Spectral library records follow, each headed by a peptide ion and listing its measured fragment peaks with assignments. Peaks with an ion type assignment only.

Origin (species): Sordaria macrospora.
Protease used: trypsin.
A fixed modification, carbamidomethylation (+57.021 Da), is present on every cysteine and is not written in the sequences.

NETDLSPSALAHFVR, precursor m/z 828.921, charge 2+
175.119 3 y1
199.072 2 internal-TD-H2O
201.124 2 internal-LS
216.098 6 a2
217.082 2 internal-TD
226.082 5 b2-H2O
227.066 1 b2-NH3
244.093 18 b2
274.188 2 y2
312.156 1 internal-TDL-H2O
316.149 1 internal-DLS
327.130 2 b3-H2O
328.113 2 b3-NH3
330.167 2 internal-TDL
345.140 3 b3
346.126 1 internal-ETD
413.204 1 internal-DLSP
417.196 2 internal-TDLS
421.256 5 y3
442.157 4 b4-H2O
443.139 3 b4-NH3
460.167 12 b4
499.283 6 y9++
542.799 4 y10++
545.256 3 a5
556.227 2 b5-NH3
558.315 6 y4
573.252 4 b5
599.342 1 y11++
629.352 7 y5
642.274 3 b6-H2O
643.258 2 b6-NH3
660.284 4 b6
707.378 3 y13++
742.436 6 y6
813.472 5 y7
900.505 5 y8
979.543 2 y9-H2O
980.533 3 y9-NH3
997.557 100 y9
1066.574 1 y10-H2O
1084.594 54 y10
1197.677 13 y11
1312.701 13 y12
1413.741 10 y13
Match probability: 0.99

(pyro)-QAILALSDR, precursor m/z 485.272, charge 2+
86.097 100 L/I immonium
157.134 6 internal-AI-CO
158.092 2 y1-NH3
175.119 18 y1
183.077 2 b2
185.128 8 internal-AI
199.180 3 internal-IL-CO
227.176 3 internal-IL
268.165 9 a3
273.121 2 y2-NH3
290.147 3 y2
296.161 16 b3
360.151 4 y3-NH3
377.178 32 y3
381.250 13 a4
409.244 29 b4
472.253 2 y4-H2O
480.283 7 b5
490.262 59 y4
543.291 1 y5-H2O
561.299 77 y5
674.385 25 y6
Match probability: 0.99

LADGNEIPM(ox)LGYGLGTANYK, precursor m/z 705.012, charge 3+
147.110 15 y1
157.133 16 a2
310.174 13 y2
415.199 20 internal-PM(ox)LG
416.139 16 internal-DGNE
424.217 16 y3
495.256 15 y4
583.233 15 b6-NH3
596.303 16 y5
600.260 34 b6
635.310 19 y6-H2O
653.324 100 y6
668.848 20 y13-CH4SO++
685.350 12 a7
696.321 28 b7-NH3
700.852 41 y13++
713.336 26 b7
766.405 47 y7
823.431 99 y8
957.442 28 b9
986.494 87 y9
1043.515 75 y10
1052.493 50 b10-H2O
1127.534 12 b11
1156.586 38 y11
Match probability: 0.99

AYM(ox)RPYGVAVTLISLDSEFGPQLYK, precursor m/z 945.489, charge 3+
201.123 9 internal-VT
215.138 10 internal-TL
226.118 12 internal-PQ
283.141 7 internal-GPQ
310.176 32 y2
316.151 5 internal-SLD
339.201 8 internal-PQL
423.259 16 y3
477.728 3 b8++
534.290 4 y4-NH3
538.244 3 b4
648.372 49 y5
705.393 86 y6
798.355 3 b6
852.460 73 y7
855.387 8 b7
954.449 47 b8
981.500 16 y8
1025.487 75 b9
1060.554 5 b10-CH4SO
1068.533 57 y9
1124.558 71 b10
1166.539 3 y10-NH3
1183.560 100 y10
1207.602 94 b11-H2O
1225.609 68 b11
1278.634 3 y11-H2O
1296.645 39 y11
1320.668 18 b12-H2O
1338.685 54 b12
1383.681 96 y12
1423.770 4 a13
1451.777 18 b13
1496.751 19 y13
1609.843 7 y14
Match probability: 0.99